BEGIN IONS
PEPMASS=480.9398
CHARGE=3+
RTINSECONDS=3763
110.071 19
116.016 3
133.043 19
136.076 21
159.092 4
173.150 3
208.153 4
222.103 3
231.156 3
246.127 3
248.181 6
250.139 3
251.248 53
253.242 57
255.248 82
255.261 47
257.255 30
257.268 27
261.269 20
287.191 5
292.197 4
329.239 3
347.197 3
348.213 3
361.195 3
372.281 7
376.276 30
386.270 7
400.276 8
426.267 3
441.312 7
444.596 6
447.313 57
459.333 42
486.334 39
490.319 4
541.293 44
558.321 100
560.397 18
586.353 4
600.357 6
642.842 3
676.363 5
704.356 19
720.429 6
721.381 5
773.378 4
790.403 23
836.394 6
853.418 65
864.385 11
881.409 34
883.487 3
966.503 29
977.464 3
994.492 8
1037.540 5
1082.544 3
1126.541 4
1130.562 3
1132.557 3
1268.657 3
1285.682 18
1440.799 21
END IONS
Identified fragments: 376.28 -> y1 +K(tmt), 447.31 -> y2 +A, 560.40 -> y3 +L, 720.43 -> y4 +C(cam), 883.49 -> y5 +Y, 386.27 -> b1 +(tmt)-R, 558.32 -> b3 +GD, 721.38 -> b4 +Y, 361.20 -> b4++, 881.41 -> b5 +C(cam), 994.49 -> b6 +L, 1037.54 -> y7-H2O, 426.27 -> b2-NH3, 541.29 -> b3-NH3, 704.36 -> b4-NH3, 864.39 -> b5-NH3, 977.46 -> b6-NH3, 853.42 -> a5, 966.50 -> a6, 1440.80 -> p, 133.04 -> C(cam) immonium, 136.08 -> Y immonium
Match: (tmt)-RGDYC(cam)LAK(tmt) [firm]
Elemental formula: C57[13C]8H107N15[15N]2O17S
Calculated monoisotopic mass: 1439.7961 Da
Precursor mass error: +1.0 ppm
Matched intensity: 47%
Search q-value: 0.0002
Order not fixed by the main ion series: G2-D3

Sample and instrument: Species: Cyprinodon variegatus. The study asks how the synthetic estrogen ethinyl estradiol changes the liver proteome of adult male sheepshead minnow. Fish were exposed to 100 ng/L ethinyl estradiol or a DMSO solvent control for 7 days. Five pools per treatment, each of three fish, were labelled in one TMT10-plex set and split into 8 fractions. Sample conditions: run type: fraction series; material: liver; sex: male; TMT mix: 5 ethinyl estradiol 100 ng/L pools and 5 solvent control (DMSO) pools; time: 7 days exposure. The digesting enzyme was trypsin. Mass spectrometer: LTQ Orbitrap Elite.